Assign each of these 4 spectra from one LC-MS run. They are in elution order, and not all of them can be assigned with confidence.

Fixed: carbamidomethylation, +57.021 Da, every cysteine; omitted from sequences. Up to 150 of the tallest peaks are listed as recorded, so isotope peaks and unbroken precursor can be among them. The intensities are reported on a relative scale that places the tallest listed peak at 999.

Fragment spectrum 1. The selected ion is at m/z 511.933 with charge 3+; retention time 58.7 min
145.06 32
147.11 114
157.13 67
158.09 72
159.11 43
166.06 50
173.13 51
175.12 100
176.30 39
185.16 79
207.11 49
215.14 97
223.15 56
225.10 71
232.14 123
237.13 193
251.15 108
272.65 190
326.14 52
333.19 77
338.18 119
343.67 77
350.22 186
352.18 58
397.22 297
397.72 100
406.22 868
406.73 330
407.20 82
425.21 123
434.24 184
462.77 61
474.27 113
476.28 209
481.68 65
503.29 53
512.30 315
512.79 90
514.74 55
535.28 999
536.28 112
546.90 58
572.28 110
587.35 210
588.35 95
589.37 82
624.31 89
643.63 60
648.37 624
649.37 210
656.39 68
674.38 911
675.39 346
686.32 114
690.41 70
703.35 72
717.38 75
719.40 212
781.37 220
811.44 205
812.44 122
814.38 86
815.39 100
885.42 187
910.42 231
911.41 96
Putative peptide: no confident match
Seems to contain ions of: VLHSILEGR (2+), giving 175.12 y1, 232.14 y2, 350.22 b3, 474.27 y4, 587.35 y5, 674.38 y6, 811.44 y7

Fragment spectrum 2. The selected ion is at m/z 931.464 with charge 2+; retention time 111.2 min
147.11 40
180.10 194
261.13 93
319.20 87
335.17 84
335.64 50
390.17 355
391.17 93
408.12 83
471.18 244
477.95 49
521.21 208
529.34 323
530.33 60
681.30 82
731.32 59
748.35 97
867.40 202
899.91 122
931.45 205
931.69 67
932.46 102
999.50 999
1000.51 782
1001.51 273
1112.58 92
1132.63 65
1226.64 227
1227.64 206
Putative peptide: no peptide assigned
Seems to contain ions of: IM[Oxidation]EMLNIPEDEPITAK (2+), giving 147.11 y1, 261.13 b2, 319.20 y3, 390.17 b3, 521.21 b4, 529.34 y5, 999.50 y9, 1112.58 y10

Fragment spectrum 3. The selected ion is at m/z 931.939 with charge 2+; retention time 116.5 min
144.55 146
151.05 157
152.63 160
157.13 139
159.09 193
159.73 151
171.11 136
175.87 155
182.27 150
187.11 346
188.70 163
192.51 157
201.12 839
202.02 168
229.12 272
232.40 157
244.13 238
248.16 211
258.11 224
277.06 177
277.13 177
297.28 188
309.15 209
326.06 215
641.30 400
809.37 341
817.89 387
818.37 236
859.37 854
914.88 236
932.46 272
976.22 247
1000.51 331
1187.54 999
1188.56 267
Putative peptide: unidentified

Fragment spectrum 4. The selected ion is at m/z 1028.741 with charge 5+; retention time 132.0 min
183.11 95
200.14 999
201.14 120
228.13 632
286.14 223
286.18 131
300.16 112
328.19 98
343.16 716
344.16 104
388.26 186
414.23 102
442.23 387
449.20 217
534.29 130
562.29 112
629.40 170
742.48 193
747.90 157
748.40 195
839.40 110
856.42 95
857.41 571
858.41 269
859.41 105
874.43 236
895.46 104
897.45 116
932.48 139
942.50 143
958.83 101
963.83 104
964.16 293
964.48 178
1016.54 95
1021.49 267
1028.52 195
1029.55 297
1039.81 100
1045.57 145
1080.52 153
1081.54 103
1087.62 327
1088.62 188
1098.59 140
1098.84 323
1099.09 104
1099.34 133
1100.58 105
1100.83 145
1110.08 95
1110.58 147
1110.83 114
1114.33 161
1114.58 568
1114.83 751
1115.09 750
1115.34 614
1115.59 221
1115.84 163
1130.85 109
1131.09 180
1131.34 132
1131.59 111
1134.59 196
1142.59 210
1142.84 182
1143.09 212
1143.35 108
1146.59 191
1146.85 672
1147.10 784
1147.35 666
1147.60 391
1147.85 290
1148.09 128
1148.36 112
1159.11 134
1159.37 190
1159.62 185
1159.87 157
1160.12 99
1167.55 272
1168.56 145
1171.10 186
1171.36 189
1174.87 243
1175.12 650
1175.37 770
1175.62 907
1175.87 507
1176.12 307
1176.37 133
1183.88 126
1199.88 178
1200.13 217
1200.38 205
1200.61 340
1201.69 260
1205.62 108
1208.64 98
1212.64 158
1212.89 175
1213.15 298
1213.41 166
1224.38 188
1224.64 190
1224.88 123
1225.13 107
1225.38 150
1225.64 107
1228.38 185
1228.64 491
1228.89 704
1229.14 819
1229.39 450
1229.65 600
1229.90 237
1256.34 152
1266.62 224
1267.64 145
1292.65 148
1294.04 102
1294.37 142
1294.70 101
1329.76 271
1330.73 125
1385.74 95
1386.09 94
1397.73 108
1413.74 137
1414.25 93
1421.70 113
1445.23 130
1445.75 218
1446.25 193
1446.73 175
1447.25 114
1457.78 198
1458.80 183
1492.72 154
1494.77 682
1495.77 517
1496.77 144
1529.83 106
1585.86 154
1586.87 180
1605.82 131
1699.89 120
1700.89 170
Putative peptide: no confident match
Seems to contain ions of: EGIYVDIVSGEPLFSSTDK (2+), giving 300.16 b3, 562.29 b5, 1080.52 y10, 1167.55 y11, 1266.62 y12

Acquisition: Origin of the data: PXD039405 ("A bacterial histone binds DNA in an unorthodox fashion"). The sample: organism: Bdellovibrio bacteriovorus; material: cells; extract: whole cell extract; method: Q Exactive, HCD, 120 min gradient. Protein cleavage by trypsin. Fragmentation used: HCD.